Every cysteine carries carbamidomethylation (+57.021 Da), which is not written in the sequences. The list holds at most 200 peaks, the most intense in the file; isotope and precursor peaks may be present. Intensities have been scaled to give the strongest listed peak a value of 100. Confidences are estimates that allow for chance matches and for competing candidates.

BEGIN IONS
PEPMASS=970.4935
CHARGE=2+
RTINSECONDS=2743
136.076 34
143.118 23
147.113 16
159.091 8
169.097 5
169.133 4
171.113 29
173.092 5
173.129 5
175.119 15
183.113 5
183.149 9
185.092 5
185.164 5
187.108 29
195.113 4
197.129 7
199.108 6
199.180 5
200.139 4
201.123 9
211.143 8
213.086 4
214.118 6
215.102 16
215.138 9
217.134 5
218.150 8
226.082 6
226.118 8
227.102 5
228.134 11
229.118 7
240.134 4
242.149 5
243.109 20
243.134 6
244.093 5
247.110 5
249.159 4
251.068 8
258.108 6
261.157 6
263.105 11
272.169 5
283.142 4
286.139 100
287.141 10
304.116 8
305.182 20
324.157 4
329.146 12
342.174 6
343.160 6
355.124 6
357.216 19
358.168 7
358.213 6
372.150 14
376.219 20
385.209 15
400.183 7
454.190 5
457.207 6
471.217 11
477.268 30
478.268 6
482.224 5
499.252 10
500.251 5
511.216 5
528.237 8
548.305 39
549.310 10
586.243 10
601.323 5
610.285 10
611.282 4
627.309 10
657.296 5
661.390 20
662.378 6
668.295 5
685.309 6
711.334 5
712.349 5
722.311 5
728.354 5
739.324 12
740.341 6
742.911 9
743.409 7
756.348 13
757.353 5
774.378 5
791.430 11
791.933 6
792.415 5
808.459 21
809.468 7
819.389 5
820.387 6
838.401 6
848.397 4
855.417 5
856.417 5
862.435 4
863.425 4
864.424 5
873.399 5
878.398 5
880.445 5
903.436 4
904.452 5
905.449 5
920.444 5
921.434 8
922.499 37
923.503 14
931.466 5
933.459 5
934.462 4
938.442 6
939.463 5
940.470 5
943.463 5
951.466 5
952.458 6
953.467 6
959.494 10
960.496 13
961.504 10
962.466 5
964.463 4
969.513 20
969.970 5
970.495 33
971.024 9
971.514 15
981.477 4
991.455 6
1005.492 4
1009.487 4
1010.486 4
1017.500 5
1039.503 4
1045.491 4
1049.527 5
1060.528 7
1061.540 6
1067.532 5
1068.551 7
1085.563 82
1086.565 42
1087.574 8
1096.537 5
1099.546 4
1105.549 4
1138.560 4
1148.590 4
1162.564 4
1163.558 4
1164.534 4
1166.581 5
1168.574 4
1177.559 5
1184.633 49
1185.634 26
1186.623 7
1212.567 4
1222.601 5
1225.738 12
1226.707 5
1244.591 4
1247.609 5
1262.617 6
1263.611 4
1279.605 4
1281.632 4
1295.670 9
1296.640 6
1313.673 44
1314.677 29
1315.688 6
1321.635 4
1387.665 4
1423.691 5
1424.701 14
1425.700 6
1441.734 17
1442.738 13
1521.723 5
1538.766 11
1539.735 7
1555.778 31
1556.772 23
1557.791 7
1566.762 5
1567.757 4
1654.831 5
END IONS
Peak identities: 147.113 [y1+ +K], 218.150 [y2+ +A], 305.182 [y3+ +S], 376.219 [y4+ +A], 477.268 [y5+ +T], 548.305 [y6+ +A], 661.390 [y7+ +L], 808.459 [y8+ +F], 922.499 [y9+ +N], 1085.563 [y10+ +Y], 1184.633 [y11+ +V], 1313.673 [y12+ +E], 1441.734 [y13+ +Q], 1555.778 [y14+ +N], 1654.831 [y15+ +V], 171.113 [b2+ +AV], 286.139 [b3+ +D], 385.209 [b4+ +V], 499.252 [b5+ +N], 627.309 [b6+ +Q], 756.348 [b7+ +E], 855.417 [b8+ +V], 1279.605 [b11+ +YNF], 200.139 [y2-H2O+], 201.123 [y2-NH3+], 358.213 [y4-H2O+], 791.430 [y8-NH3+], 1295.670 [y12-H2O+], 1296.640 [y12-NH3+], 1424.701 [y13-NH3+], 482.224 [b5-NH3+], 610.285 [b6-NH3+], 739.324 [b7-NH3+], 838.401 [b8-NH3+], 143.118 [a2+], 357.216 [a4+], 728.354 [a7+], 970.495 [p++], 173.092 [internal AT], 187.108 [internal VD-CO], 214.118 [internal VN], 215.102 [internal VD], 229.118 [internal EV], 243.109 [internal NQ], 258.108 [internal QE], 329.146 [internal DVN], 372.150 [internal NQE], 457.207 [internal DVNQ], 471.217 [internal VNQE], 136.076 [imm. Y], 287.141 [b3+ M+1], 478.268 [y5+ M+1], 500.251 [b5+ M+1], 549.310 [y6+ M+1], 611.282 [b6-NH3+ M+1], 757.353 [b7+ M+1], 809.468 [y8+ M+1], 923.503 [y9+ M+1], 1086.565 [y10+ M+1], 1087.574 [y10+ M+2], 1185.634 [y11+ M+1], 1314.677 [y12+ M+1], 1315.688 [y12+ M+2], 1425.700 [y13-NH3+ M+1], 1442.738 [y13+ M+1], 1556.772 [y14+ M+1]
Suggested sequence: AVDVNQEVYNFLATASAK
Assignment confidence: 99%
Alternatives: -
Elemental formula: C86H134N22O29 | Theoretical neutral mass: 1938.9687 Da | Matched intensity: 60% | Neutral mass: 1938.972 Da | Order taken from the database: A1-V2

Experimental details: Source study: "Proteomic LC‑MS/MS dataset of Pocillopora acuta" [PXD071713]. Species sampled: Pocillopora acuta. Sample conditions: material: whole larvae (pool of 10); time: stage 4 settler. The digesting enzyme was trypsin. Mass spectrometer: Q Exactive HF. Fragmentation method: HCD.